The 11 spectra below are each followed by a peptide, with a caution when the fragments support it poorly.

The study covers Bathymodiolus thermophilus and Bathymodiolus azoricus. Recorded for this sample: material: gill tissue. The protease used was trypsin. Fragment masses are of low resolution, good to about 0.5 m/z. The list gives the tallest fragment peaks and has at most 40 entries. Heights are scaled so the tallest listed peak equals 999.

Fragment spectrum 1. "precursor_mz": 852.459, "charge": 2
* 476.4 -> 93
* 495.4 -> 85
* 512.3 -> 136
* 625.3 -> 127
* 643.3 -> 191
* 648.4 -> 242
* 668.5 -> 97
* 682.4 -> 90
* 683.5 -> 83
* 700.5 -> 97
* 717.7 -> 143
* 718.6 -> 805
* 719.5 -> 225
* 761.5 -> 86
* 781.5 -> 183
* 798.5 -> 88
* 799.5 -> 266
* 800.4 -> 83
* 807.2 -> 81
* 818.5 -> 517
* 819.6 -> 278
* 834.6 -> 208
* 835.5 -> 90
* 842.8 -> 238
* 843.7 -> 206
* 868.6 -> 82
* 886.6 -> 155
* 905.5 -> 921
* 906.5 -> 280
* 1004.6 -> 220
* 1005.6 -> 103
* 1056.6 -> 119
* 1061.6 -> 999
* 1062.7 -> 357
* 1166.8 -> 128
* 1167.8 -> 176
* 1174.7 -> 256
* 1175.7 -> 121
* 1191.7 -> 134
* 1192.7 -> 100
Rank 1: EALSEIGVSGITATEVK - near certain, 99%
Calculated monoisotopic mass: 1702.8989 Da; Bond coverage: 8 of 16; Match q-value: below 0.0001
Peak annotations:
476.4,y4
512.3,b5-H2O
625.3,b6-H2O
643.3,b6
648.4,y6
682.4,b7-H2O
700.5,b7
761.5,y7
781.5,b8-H2O
799.5,b8
800.4,b8 isotope
818.5,y8
819.6,y8 isotope
886.6,b9
905.5,y9
906.5,y9 isotope
1004.6,y10
1005.6,y10 isotope
1056.6,b11
1061.6,y11
1062.7,y11 isotope
1174.7,y12
1175.7,y12 isotope

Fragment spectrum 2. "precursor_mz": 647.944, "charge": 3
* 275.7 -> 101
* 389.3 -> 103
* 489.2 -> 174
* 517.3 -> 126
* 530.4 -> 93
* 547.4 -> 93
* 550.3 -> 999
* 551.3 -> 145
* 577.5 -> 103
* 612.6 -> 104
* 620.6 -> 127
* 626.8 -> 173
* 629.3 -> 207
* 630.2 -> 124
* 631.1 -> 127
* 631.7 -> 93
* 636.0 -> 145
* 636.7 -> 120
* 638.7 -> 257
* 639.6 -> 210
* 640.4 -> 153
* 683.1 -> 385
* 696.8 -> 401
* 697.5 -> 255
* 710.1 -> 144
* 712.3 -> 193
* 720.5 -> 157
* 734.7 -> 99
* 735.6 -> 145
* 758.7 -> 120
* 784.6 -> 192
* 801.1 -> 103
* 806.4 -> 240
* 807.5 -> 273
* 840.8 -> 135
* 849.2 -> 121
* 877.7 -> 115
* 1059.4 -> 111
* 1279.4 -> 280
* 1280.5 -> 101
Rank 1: YDQLGGM(ox)MM(ox)YGIPDYR - toss-up, 40%; else YDQLGGM(ox)M(ox)MYGIPDYR - toss-up, 40%; else YDQLGGMM(ox)M(ox)YGIPDYR - long shot, 10%
The fragments leave the site open.
Peak annotations under the best match:
275.7,y4^2+
530.4,b9^2+
550.3,y4
551.3,y4 isotope
640.4,b11^2+
683.1,y11^2+
696.8,b12^2+
712.3,y12^2+
720.5,y6
1059.4,b9
1279.4,b11
1280.5,b11 isotope

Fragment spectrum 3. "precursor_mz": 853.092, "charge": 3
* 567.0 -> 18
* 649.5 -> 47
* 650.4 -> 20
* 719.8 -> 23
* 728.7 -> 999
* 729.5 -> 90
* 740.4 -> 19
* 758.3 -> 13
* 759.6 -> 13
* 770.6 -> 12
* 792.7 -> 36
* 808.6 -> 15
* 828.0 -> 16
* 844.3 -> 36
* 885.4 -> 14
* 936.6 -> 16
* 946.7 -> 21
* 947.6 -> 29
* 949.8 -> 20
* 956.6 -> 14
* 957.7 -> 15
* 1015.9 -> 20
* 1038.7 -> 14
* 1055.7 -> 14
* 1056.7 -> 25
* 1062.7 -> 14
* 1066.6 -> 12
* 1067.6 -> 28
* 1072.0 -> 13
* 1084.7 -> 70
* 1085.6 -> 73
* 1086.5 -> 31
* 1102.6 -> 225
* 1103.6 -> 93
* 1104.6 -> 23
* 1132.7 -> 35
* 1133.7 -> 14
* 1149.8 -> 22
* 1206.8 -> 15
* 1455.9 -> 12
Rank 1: ITTVNMQDAQPPEPVQAAFSDAVK - very likely, 90%
Calculated monoisotopic mass: 2556.2530 Da; Bond coverage: 4 of 23; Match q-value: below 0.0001
Peak annotations:
728.7,y14^2+
792.7,y15^2+
946.7,b18^2+
1084.7,b10-H2O
1085.6,b10-NH3
1086.5,b10-NH3 isotope
1102.6,b10
1103.6,b10 isotope
1132.7,y11
1133.7,y11 isotope

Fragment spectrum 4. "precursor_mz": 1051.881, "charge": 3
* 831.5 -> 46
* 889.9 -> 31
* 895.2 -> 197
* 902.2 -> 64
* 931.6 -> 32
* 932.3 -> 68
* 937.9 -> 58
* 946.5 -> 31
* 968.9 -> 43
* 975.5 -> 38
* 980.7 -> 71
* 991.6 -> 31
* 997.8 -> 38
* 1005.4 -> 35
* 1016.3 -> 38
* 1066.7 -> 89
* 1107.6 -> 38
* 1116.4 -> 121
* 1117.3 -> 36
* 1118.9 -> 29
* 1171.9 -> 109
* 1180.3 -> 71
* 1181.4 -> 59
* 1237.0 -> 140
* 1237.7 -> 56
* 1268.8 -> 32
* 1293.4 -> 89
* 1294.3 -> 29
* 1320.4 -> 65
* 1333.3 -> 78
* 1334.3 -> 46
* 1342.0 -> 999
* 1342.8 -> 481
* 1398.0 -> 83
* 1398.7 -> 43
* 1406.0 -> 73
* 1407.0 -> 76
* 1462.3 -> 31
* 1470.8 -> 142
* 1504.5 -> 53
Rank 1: TLEQPIIQVTEVNATKNEAQDENQITVK - very likely, 90%
Calculated monoisotopic mass: 3152.6201 Da; Bond coverage: 12 of 27; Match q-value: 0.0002
Peak annotations:
831.5,y7
895.2,y24^3+
902.2,y16^2+
946.5,y8
1016.3,y18^2+
1066.7,y19^2+
1116.4,y20^2+
1180.3,y21^2+
1237.0,y22^2+
1293.4,y23^2+
1342.0,y24^2+
1406.0,y25^2+
1504.5,b27^2+

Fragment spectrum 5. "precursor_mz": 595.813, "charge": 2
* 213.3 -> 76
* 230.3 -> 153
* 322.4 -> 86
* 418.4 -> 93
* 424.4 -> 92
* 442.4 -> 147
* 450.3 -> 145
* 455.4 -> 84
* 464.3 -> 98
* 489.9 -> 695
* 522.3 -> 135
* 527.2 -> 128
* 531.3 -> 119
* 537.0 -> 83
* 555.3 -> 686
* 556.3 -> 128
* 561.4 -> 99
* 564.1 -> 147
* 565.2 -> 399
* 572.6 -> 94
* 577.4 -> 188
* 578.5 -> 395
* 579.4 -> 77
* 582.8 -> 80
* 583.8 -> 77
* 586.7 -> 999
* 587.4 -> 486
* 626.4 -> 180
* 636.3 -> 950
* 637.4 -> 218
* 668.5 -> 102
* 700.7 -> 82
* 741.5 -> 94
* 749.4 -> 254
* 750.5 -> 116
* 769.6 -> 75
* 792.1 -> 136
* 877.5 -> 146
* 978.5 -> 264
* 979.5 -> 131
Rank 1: VITQIADQM(ox)R - near certain, 99%
Calculated monoisotopic mass: 1189.6125 Da; Bond coverage: 6 of 9; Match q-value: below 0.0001
Peak annotations:
213.3,b2
424.4,b4-H2O
442.4,b4
450.3,y3
489.9,y8^2+
555.3,b5
556.3,b5 isotope
565.2,y4
586.7,p-H2O^2+
626.4,b6
636.3,y5
637.4,y5 isotope
741.5,b7
749.4,y6
750.5,y6 isotope
877.5,y7
978.5,y8
979.5,y8 isotope

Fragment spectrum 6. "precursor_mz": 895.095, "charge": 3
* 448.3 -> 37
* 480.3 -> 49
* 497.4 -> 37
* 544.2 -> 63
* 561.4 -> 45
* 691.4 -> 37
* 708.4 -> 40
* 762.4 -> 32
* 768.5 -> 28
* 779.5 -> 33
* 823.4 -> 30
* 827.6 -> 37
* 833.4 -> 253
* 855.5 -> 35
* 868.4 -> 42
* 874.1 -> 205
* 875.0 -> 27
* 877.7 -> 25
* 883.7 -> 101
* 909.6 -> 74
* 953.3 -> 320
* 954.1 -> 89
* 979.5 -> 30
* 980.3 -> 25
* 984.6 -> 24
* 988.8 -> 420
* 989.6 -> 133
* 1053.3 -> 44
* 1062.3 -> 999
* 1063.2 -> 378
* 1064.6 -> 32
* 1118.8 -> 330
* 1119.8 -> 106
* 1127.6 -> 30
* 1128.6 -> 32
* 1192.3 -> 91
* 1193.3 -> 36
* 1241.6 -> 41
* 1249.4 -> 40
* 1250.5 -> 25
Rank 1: GENM(ox)IFASATEALNAYESGAATLHAK - very likely, 90%
Calculated monoisotopic mass: 2682.2595 Da; Bond coverage: 11 of 25; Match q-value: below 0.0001
Peak annotations:
448.3,b4
544.2,b5-NH3
561.4,b5
691.4,b6-NH3
708.4,b6
762.4,b7-NH3
768.5,y8
779.5,b7
823.4,y16^2+
833.4,y24^3+
855.5,y9
874.1,y17^2+
953.3,y19^2+
984.6,y10
988.8,y20^2+
1062.3,y21^2+
1118.8,y22^2+
1192.3,y23^2+
1249.4,y24^2+

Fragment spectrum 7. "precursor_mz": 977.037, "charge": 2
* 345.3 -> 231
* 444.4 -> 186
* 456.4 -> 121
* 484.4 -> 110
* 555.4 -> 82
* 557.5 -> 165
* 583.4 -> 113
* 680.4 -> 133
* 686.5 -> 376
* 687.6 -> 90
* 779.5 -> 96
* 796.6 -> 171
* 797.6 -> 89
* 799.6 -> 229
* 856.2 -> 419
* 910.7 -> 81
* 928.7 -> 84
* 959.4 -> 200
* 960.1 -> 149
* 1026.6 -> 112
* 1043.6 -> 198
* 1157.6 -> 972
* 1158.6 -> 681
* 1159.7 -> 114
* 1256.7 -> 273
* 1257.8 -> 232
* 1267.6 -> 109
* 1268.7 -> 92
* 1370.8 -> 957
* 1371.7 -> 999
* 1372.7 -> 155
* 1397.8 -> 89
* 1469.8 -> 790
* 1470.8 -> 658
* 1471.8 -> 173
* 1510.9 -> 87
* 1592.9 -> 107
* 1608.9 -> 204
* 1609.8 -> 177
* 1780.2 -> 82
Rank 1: IEAGIVNVNDEIEIVGIR - near certain, 99%
Calculated monoisotopic mass: 1952.0579 Da; Bond coverage: 12 of 17; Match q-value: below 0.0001
Peak annotations:
345.3,y3
444.4,y4
456.4,a5
484.4,b5
555.4,a6
557.5,y5
583.4,b6
680.4,b7-NH3
686.5,y6
687.6,y6 isotope
779.5,b8-NH3
796.6,b8
797.6,b8 isotope
799.6,y7
856.2,y16^2+
910.7,b9 or y8-H2O
928.7,y8
1026.6,y9-NH3
1043.6,y9
1157.6,y10
1158.6,y10 isotope
1256.7,y11
1257.8,y11 isotope
1267.6,b12
1268.7,b12 isotope
1370.8,y12
1371.7,y12 isotope
1469.8,y13
1470.8,y13 isotope
1608.9,b15
1609.8,b15 isotope

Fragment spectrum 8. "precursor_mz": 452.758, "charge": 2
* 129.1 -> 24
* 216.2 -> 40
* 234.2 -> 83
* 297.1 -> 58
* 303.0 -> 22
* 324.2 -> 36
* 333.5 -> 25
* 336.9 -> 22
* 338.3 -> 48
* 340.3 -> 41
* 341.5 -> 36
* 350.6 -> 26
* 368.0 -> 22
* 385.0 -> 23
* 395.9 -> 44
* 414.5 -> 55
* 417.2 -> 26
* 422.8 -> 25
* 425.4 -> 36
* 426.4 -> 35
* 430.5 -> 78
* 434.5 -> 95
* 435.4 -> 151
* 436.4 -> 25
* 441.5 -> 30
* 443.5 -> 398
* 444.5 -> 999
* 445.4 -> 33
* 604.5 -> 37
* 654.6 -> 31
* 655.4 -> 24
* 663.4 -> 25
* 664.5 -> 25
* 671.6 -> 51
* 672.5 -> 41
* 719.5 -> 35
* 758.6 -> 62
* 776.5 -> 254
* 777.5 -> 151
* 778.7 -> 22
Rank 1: no peptide assigned

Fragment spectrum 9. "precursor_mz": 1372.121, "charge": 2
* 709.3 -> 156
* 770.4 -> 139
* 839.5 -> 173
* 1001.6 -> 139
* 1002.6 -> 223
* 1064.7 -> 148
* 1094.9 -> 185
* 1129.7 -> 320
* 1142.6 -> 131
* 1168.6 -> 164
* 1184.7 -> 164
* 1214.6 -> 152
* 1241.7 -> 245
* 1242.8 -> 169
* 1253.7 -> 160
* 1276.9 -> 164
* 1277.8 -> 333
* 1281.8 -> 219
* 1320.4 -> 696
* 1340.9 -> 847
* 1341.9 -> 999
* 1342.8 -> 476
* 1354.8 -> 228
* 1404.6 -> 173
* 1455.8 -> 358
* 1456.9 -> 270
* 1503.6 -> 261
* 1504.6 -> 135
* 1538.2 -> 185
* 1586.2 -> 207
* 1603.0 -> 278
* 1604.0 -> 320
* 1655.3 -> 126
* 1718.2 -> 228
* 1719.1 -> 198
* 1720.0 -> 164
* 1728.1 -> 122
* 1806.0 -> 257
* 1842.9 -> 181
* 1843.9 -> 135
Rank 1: TGDKAPM(ox)AIVQLVDFDSTEANDSTDS - very likely, 90%
Calculated monoisotopic mass: 2742.2178 Da; Bond coverage: 6 of 25; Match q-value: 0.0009
Peak annotations:
709.3,y7
770.4,b8-H2O
1241.7,b12
1242.8,b12 isotope
1340.9,b13
1455.8,b14
1456.9,b14 isotope
1603.0,b15
1604.0,b15 isotope
1842.9,y17
1843.9,y17 isotope

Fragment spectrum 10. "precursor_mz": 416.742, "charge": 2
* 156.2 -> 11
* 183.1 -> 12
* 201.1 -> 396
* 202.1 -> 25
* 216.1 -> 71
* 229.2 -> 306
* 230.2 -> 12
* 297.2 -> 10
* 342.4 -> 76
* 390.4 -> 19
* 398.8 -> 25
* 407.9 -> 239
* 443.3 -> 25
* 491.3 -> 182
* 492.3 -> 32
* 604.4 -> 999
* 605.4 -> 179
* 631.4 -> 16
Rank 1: DILTTAAK - very likely, 90%
Calculated monoisotopic mass: 831.4702 Da; Bond coverage: 3 of 7; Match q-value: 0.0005
Peak annotations:
201.1,a2
229.2,b2
342.4,b3
407.9,p-H2O^2+
443.3,b4
491.3,y5
492.3,y5 isotope
604.4,y6
605.4,y6 isotope

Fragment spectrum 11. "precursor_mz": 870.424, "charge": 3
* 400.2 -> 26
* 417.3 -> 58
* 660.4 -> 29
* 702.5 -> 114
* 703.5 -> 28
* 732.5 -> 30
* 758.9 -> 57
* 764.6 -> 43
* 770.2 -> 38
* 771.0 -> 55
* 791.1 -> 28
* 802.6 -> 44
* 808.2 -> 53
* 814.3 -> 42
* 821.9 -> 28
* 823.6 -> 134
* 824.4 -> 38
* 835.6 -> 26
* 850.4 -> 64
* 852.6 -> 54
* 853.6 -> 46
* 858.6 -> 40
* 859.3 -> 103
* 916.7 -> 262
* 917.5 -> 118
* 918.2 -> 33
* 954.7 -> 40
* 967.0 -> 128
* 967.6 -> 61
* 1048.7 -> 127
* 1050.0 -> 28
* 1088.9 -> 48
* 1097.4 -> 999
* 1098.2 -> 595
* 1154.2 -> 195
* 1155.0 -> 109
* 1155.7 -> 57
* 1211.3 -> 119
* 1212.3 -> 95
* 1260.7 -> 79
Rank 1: TSNNPYTWEIGMGELKDIANVEK - very likely, 90%
Calculated monoisotopic mass: 2608.2479 Da; Bond coverage: 9 of 22; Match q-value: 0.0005
Peak annotations:
417.3,b4
702.5,y13^2+
758.9,y14^2+
791.1,b14^2+
823.6,y15^2+
916.7,y16^2+ or y8
967.0,y17^2+
1048.7,y18^2+
1097.4,y19^2+
1154.2,y20^2+
1211.3,y21^2+